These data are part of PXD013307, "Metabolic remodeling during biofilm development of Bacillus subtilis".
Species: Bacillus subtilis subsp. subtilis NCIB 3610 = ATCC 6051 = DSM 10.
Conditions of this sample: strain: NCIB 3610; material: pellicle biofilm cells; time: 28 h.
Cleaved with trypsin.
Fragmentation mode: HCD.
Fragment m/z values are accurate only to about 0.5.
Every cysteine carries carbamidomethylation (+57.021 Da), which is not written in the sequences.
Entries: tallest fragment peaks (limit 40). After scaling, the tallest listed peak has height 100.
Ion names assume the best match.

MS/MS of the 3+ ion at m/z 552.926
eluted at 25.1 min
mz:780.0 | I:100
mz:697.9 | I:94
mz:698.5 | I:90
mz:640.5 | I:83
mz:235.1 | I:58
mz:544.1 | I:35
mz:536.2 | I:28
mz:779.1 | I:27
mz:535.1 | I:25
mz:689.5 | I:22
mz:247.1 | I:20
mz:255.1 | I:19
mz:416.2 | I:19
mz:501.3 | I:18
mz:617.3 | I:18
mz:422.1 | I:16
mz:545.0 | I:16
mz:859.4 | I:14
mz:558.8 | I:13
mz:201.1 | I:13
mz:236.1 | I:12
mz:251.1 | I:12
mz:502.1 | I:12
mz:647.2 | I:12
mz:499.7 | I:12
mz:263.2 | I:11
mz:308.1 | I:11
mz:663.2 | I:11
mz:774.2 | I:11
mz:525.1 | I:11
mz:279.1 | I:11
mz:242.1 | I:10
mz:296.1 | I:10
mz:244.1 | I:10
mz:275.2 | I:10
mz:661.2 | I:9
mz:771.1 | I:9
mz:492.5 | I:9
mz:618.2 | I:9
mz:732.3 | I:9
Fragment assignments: y4 416.2 | y6 +SN 617.3 | y7 +D 732.3 | y9²⁺ +RL 501.3 | y10²⁺ +D 558.8 | y11²⁺ +Y 640.5 | y12²⁺ +D 697.9 | b2 +VY 263.2 | y2-NH3 255.1 | a2 235.1 | y6 M+1 618.2
Peptide call: VYDYDRLDSNGSPR
P(correct): 99%
PTMs: none; Calculated mass: 1655.7540 Da; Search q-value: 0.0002; Source protein: Putative mannose-6-phosphate isomerase YvyI (yvyI, P39841); Protein's organism: Bacillus subtilis; Residues whose order the peaks leave open: V1-Y2, R6-L7, S9-N10, G11-R14